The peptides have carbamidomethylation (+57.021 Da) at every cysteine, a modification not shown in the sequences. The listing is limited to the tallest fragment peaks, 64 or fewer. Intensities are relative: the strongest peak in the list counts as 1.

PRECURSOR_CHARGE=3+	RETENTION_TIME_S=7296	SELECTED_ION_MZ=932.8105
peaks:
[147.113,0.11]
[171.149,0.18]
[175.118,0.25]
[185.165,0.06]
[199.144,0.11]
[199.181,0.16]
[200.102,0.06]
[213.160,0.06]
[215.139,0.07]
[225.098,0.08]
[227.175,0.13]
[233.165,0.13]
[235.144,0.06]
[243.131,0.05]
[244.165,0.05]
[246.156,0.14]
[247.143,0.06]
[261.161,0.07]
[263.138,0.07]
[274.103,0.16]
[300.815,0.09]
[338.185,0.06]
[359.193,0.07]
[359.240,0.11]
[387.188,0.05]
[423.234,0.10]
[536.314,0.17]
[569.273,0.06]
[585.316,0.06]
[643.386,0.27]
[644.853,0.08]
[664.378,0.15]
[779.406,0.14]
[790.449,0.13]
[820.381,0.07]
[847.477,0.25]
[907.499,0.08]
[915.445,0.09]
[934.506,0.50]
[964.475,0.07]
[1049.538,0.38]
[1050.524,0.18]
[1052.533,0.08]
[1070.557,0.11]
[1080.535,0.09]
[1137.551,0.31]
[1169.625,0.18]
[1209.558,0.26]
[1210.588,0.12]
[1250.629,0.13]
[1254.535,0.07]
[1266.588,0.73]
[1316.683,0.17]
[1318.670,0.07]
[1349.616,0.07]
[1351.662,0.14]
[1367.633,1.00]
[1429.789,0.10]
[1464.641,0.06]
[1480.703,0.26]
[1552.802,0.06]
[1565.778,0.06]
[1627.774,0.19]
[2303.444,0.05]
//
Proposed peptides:
* VVSHLQDKYVFITGCDSGFGNLLAR | confident
Calculated monoisotopic mass: 2795.4065 Da | Error: +1.1 ppm | Bond coverage: 20 of 24 | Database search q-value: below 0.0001 | Stretches of unproven order: S3-H4, G20-L22
Fragment matches:
* 171.149 = a2
* 175.118 = y1
* 199.144 = b2
* 199.181 = internal-LL-CO
* 215.139 = internal-IT
* 225.098 = internal-SH
* 227.175 = internal-LL
* 233.165 = internal-FI-CO
* 235.144 = internal-YV-CO
* 246.156 = y2
* 247.143 = internal-VF
* 261.161 = internal-FI
* 263.138 = internal-YV
* 359.240 = y3
* 423.234 = b4
* 536.314 = b5
* 585.316 = b10(2+)
* 643.386 = y6
* 664.378 = b6
* 779.406 = b7
* 790.449 = y7
* 847.477 = y8
* 907.499 = b8
* 934.506 = y9
* 1049.538 = y10
* 1052.533 = b9-H2O
* 1070.557 = b9
* 1169.625 = b10
* 1209.558 = y11
* 1210.588 = b22-H2O(2+)
* 1266.588 = y12
* 1316.683 = b11
* 1349.616 = y13-H2O
* 1367.633 = y13
* 1429.789 = b12
* 1480.703 = y14
* 1627.774 = y15

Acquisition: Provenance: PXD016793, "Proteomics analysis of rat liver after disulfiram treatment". The sample analysed here came from Rattus norvegicus. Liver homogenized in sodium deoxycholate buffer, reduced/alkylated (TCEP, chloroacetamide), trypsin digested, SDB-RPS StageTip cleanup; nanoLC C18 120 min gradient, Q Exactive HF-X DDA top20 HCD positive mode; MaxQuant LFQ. Experimental condition: strain: Sprague-Dawley; material: liver; treatment: none (standard diet alone); dose: 0 mg/kg body weight; medium: standard diet; time: 12 weeks. The sample was digested using trypsin. MS/MS fragmentation: HCD.